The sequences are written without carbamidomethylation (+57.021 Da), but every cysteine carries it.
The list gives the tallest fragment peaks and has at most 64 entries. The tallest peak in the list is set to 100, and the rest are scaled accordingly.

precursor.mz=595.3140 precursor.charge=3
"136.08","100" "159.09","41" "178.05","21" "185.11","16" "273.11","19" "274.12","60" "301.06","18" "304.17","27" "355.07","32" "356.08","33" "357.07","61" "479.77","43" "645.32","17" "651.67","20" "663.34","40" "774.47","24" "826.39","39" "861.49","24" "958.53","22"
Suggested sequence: MLHSNKDKLHLYER
Est. probability: 0.60
Interpreted peaks: 136.08 -> imm. Y, 304.17 -> y2, 479.77 -> y7 2+, 826.39 -> b7, 958.53 -> y7

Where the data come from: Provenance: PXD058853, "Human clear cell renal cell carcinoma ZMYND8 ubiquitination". The material is from Homo sapiens. Digestion was done with trypsin. Recorded on LTQ Orbitrap Elite. These are deconvoluted peaks, so an ion of higher charge, the precursor included, can appear at its 1+ m/z.